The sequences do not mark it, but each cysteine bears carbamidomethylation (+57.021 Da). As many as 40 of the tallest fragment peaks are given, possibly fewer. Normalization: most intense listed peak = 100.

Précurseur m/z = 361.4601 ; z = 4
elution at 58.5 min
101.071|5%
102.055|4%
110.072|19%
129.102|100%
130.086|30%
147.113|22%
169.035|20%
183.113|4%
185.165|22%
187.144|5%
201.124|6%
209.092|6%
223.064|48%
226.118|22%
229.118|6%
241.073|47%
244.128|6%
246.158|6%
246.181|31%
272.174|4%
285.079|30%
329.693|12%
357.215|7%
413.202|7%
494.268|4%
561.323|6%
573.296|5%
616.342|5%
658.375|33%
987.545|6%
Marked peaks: 102.055 is immonium E, 129.102 is y1-H2O+, 130.086 is y1-NH3+, 147.113 is y1+, 185.165 is a2+, 246.181 is y2+, 329.693 is y6++, 357.215 is y3-H2O+, 413.202 is internal PSVE, 494.268 is y9++, 561.323 is y5+, 658.375 is y6+, 987.545 is y9+
Hits:
1. VIDKSNKPSVEVK (0.90)
PTMs: none | Molecular formula: C63H111N17O21 | Error: -1.9 ppm | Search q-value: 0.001 | Protein match: Heat shock 70 kDa protein C (hsp-3, P27420) | Measured neutral mass: 1441.811 Da | Order taken from the database: V1-K4, S5-K7, S9-E11

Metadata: The sample material stems from Caenorhabditis elegans. Sample conditions: material: whole animals, neuronal proteins labelled by TurboID; genotype: pan-neuronal pkc-1(A160E) gain of function; pan-neuronal TurboID; time: young adult; extract: streptavidin-enriched proteins, total peptides. Cleavage enzyme: trypsin. Fragmentation was carried out by HCD, with Q Exactive HF as the instrument.